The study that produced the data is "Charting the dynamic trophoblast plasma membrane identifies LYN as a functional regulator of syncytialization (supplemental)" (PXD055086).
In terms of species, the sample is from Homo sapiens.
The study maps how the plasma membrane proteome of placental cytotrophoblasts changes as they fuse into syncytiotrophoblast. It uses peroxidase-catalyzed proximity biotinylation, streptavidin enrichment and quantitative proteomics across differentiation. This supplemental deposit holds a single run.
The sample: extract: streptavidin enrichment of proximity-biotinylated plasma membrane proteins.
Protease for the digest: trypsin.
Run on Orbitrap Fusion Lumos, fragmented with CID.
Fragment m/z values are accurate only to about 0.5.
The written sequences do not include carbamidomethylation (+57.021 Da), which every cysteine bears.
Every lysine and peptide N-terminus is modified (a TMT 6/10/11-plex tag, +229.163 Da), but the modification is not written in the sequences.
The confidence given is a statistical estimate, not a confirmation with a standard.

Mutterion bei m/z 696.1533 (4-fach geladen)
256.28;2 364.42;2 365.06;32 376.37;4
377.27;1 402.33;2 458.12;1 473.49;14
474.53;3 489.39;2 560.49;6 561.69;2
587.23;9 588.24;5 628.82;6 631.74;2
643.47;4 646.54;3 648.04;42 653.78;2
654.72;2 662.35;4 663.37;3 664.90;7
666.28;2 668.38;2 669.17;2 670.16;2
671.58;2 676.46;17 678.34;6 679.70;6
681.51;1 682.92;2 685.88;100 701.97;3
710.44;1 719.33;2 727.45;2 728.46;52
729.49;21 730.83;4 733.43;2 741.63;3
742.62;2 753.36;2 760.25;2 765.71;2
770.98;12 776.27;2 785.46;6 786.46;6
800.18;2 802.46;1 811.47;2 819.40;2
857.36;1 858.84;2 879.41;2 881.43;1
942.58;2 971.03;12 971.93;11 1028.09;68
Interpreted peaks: y(5)++ at 365.06, y(1) at 376.37, y(1) isotope at 377.27, y(2) at 473.49, y(2) isotope at 474.53, y(3) at 560.49, b(7)++ at 587.23, b(5) at 719.33, y(5) at 728.46, y(5) isotope at 729.49, b(11)++ at 785.46, b(13)++ at 942.58, b(14)++ at 971.03
Possible sequences:
* GDPGYPKPISVWQGIPASPK (almost certain)
Elemental formula: C122[13C]12H208N27[15N]3O33; Calculated monoisotopic mass: 2780.5834 Da; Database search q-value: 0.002; Protein match: Matrix metalloproteinase-15 (MMP15, P51511); Position in protein: 496-515; Protein's organism: Homo sapiens; Residues whose order the peaks leave open: G1-Y5, P6-K7, P8-V11, W12-Q13, P16-A17